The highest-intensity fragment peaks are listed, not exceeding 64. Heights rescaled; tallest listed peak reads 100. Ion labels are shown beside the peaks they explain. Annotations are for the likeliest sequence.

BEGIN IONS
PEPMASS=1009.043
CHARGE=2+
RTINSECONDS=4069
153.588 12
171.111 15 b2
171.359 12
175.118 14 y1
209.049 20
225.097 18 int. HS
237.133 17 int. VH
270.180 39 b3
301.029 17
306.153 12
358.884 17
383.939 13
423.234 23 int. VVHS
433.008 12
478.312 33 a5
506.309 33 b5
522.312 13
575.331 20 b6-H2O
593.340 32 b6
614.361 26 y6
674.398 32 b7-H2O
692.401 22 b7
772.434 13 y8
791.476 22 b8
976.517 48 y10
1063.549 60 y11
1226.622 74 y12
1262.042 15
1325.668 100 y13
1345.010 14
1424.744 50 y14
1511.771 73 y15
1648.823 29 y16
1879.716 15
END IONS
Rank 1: IGVVHSVVYSGFSAPALASR (0.99)
Calculated monoisotopic mass: 2016.0793 Da | Cleavages seen: 12 of 19 | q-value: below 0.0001 | From protein: Acetate--CoA ligase (acsA, A0A0K2GF43) | Residues: 157-176

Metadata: The biological material was derived from Nitrospira moscoviensis. Recorded for this sample: run type: fraction series; strain: M-1; genome: NZ_CP011801.1; material: cells; medium: NOB mineral salts medium with nitrite; setting: membrane bioreactor, steady state; extract: soluble protein fraction, high pH reversed-phase fractionated; fraction: high pH fraction 8. Protein cleavage by trypsin. Source instrument: Q Exactive.